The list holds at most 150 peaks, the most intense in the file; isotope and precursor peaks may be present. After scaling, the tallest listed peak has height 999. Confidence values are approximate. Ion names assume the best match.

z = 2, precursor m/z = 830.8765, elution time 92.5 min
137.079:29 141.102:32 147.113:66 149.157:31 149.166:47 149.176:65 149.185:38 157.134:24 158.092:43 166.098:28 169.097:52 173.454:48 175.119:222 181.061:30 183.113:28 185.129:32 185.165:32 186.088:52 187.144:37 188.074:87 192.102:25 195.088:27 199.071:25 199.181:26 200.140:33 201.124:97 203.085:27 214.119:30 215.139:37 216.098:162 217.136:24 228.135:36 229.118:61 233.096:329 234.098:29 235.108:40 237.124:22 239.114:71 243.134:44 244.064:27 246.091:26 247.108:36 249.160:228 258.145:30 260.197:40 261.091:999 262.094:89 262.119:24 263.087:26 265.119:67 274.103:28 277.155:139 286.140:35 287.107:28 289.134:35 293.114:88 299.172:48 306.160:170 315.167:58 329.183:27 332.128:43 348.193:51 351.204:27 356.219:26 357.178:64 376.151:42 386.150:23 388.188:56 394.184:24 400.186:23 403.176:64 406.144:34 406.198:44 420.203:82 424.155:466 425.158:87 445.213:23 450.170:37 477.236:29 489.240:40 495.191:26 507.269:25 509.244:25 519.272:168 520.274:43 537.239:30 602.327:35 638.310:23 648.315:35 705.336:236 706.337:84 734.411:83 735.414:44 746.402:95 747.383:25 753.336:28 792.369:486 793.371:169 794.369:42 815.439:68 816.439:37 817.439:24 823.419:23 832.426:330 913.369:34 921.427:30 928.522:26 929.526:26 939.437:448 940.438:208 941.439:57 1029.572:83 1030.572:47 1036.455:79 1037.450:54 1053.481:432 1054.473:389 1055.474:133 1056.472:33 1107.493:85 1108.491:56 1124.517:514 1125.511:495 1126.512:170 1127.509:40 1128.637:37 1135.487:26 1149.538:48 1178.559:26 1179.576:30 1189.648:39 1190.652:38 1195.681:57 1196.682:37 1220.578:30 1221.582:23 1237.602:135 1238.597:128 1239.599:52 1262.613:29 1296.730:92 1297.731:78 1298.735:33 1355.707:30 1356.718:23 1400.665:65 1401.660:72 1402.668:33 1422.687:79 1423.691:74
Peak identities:
261.091  b2+
1124.517  y10+
1125.511  y10+ isotope
792.369  y7+
424.155  b3+
939.437  y8+
1053.481  y9+
233.096  a2+
705.336  y6+
249.160  internal YL-CO
175.119  y1+
940.438  y8+ isotope
1126.512  y10+ 2nd isotope
306.160  y2+
793.371  y7+ isotope
519.272  y4+
277.155  internal YL
1237.602  y11+
1238.597  y11+ isotope
201.124  internal EV-CO
262.094  b2+ isotope
293.114  internal EY
425.158  b3+ isotope
1107.493  y10-NH3+
706.337  y6+ isotope
420.203  y3+
1036.455  y9-NH3+
1401.660  y12+ isotope
265.119  internal EY-CO
1400.665  y12+
403.176  y3-NH3+
229.118  internal EV
941.439  y8+ 2nd isotope
388.188  internal EYL-H2O
1108.491  y10-NH3+ isotope
1037.450  y9-NH3+ isotope
1239.599  y11+ 2nd isotope
186.088  internal AN
348.193  internal YLA
299.172  internal LAN
406.198  internal EYL
520.274  y4+ isotope
158.092  y1-NH3+
794.369  y7+ 2nd isotope
1127.509  y10+ 3rd isotope
235.108  internal FS
289.134  y2-NH3+
286.140  internal GEV
648.315  y5+
406.144  b3-H2O+
1402.668  y12+ 2nd isotope
185.129  internal LA
214.119  internal VN
537.239  b4+
921.427  y8-H2O+
1220.578  y11-NH3+
477.236  internal EYLA
234.098  a2+ isotope
274.103  internal SGE
246.091  internal NM
509.244  a4+
262.119  internal NF
157.134  internal LA-CO
400.186  internal GEVN
1221.582  y11-NH3+ isotope
First choice: MEYLANFSGEVNMR (0.99)
Mods: none; Calculated monoisotopic mass: 1659.7385 Da; Share of listed intensity explained: 66%; Bond coverage: 12 of 13; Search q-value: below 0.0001; Species: Fusobacterium nucleatum; Order taken from the database: M1-E2
Probably co-isolated: SQVYSTAVDNQPAVTINVLQGER/3 at m/z 830.43, with b2+ 216.098, b3+ 315.167, y4+ 489.240, y5+ 602.327, y7+ 815.439, y8+ 928.522, y9+ 1029.572, y10+ 1128.637, y12+ 1296.730

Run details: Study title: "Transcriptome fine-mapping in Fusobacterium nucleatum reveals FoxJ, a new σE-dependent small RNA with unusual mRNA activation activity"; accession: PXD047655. The sample was prepared from Fusobacterium nucleatum subsp. nucleatum ATCC 23726. Proteolytic enzyme: trypsin. Peptides were fragmented with HCD and the spectra were recorded on Orbitrap Fusion.